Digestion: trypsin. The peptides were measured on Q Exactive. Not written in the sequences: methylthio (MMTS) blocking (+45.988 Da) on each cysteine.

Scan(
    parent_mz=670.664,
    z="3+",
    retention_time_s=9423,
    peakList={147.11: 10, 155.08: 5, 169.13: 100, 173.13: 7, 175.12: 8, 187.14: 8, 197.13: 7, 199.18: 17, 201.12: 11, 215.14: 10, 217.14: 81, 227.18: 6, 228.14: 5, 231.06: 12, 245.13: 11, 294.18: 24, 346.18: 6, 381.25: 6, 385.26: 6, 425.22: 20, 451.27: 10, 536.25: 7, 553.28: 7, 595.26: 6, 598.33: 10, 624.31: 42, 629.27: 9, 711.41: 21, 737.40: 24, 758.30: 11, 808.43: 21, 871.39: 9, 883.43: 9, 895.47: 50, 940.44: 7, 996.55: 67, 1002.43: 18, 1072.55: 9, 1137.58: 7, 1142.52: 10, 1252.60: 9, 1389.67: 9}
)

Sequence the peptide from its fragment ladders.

With m/z 670.664 and charge 3+, the precursor has a neutral mass of 2008.970 Da.

y series, read from the C-terminus, beginning at water plus a proton (19.018):
y1 147.11: +128.09 = K
y2 294.18: +147.07 = F
y3 425.22: +131.04 = M
y4 553.28: +128.06 = Q
y5 624.31: +71.03 = A
y6 737.40: +113.09 = L/I
y7 808.43: +71.03 = A
y8 895.47: +87.04 = S
y10 1137.58: +242.11 = perhaps E + L/I, or N + Q (order unknown)
y11 1252.60: +115.02 = D
y12 1389.67: +137.07 = H
From the final y ion to the full peptide (MH+): 620.31 = a gap that this step does not resolve

b ladder from the N-terminus, baseline proton = 1.007:
b2 245.13: +244.12 = perhaps F + P, or L/I + M (order unknown)
b3 346.18: +101.05 = T
b? 1002.43: +656.25 = a gap that this step does not resolve

Between the cleavages of b 346.18 and y 1389.67, by the precursor mass: 275.13 = perhaps F + Q, or K + M(+15.99) (order unknown)
Between the cleavages of b 1002.43 and y 1137.58, by the precursor mass: 129.03 = E
Between the cleavages of b 1002.43 and y 895.47, by the precursor mass: 113.08 = L/I

The steps fix [gap 244.12]T[gap 275.13]HDELSALAQMFK, where a mass stands for residues that they leave open. Leu and Ile weigh the same, so both are written L.

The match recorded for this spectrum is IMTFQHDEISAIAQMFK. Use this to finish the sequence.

244.12: IM, 244.125 by calculation
275.13: FQ, 275.127 by calculation
Its calculated mass is 2008.975 Da, and the precursor gives 2008.970.

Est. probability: 0.99
Assignments:
147.11 → y1
294.18 → y2
425.22 → y3
553.28 → y4
624.31 → y5
737.40 → y6
808.43 → y7
895.47 → y8
1137.58 → y10
1252.60 → y11
1389.67 → y12
883.43 → y15²⁺
245.13 → b2
346.18 → b3
1002.43 → b8
536.25 → y4-NH3
940.44 → y16-NH3²⁺
217.14 → a2
173.13 → internal IS-CO
201.12 → internal IS